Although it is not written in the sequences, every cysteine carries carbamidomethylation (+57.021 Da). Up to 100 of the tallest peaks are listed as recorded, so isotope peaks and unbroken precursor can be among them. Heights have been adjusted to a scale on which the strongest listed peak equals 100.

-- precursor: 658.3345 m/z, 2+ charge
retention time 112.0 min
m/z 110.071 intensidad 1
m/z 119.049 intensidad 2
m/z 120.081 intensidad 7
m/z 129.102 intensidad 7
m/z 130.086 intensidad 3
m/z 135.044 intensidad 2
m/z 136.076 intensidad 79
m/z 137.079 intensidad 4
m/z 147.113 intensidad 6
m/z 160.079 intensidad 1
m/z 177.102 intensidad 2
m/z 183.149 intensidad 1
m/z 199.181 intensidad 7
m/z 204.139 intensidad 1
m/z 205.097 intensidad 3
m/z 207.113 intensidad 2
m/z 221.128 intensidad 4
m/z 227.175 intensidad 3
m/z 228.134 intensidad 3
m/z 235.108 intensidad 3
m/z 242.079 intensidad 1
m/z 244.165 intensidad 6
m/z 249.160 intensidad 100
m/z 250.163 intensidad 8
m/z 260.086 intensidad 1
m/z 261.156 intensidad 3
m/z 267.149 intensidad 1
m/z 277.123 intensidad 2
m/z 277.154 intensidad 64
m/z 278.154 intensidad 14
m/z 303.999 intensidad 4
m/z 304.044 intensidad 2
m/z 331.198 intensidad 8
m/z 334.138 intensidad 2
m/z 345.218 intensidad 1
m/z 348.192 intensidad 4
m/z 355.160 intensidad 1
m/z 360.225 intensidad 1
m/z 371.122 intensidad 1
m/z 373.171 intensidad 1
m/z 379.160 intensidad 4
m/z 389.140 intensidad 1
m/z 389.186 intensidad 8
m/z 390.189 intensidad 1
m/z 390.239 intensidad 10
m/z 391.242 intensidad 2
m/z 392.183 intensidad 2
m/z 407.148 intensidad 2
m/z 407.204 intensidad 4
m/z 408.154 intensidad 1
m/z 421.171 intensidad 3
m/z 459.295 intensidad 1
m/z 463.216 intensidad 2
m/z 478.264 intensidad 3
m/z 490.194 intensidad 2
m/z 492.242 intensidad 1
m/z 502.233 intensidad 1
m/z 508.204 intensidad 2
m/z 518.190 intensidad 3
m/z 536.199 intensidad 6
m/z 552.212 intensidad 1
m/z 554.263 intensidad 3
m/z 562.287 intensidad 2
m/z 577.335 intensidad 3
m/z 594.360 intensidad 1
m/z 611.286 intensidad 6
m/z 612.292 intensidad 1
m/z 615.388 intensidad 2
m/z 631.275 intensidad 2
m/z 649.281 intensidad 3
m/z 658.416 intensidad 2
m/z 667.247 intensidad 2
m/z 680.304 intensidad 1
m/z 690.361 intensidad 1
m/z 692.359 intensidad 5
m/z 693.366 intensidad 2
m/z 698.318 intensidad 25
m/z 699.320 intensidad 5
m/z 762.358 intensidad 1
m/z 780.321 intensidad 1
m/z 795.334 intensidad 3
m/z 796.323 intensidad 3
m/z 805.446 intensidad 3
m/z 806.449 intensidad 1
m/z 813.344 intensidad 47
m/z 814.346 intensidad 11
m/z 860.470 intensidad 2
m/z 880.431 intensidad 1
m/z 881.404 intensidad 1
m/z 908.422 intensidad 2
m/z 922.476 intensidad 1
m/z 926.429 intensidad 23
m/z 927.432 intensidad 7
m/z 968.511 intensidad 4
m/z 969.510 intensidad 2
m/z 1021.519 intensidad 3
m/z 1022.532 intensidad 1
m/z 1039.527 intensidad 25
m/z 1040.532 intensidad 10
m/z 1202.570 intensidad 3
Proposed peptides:
1) LYLLN[Deamidated]SGFEMK (99%)
Chemical formula: C61H94N12O18S
Intensity explained: 73%
Backbone bonds with an ion: 9 of 10
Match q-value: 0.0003
Protein: site-specific DNA-methyltransferase (adenine-specific) (HCBAA847_1430, A0AAI8MMX6)
Residues: 556-566
Neutral mass: 1314.654 Da
Fragment annotation: 120.08 (immonium F), 129.10 (y1-H2O), 130.09 (y1-NH3), 136.08 (immonium Y), 137.08 (immonium Y isotope), 147.11 (y1), 177.10 (internal-GF-CO), 199.18 (internal-LL-CO), 205.10 (internal-GF), 227.18 (internal-LL), 242.08 (internal-N[Deamidated]SG-H2O), 249.16 (a2), 250.16 (a2 isotope), 260.09 (internal-N[Deamidated]SG), 277.15 (b2), 278.15 (y2), 334.14 (internal-GFE), 373.17 (internal-LN[Deamidated]SG), 389.19 (y3-H2O), 390.19 (y3-H2O isotope), 390.24 (b3), 391.24 (b3 isotope), 421.17 (internal-SGFE), 554.26 (y4), 611.29 (y5), 612.29 (y5 isotope), 680.30 (y6-H2O), 698.32 (y6), 699.32 (y6 isotope), 795.33 (y7-H2O), 796.32 (y7-NH3), 813.34 (y7), 814.35 (y7 isotope), 908.42 (y8-H2O), 926.43 (y8), 927.43 (y8 isotope), 1202.57 (y10)

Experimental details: Organism of origin: Helicobacter cinaedi CCUG 18818 = ATCC BAA-847. Sample details: strain: ATCC BAA-847. Digested with trypsin. Spectrometer: Q Exactive HF.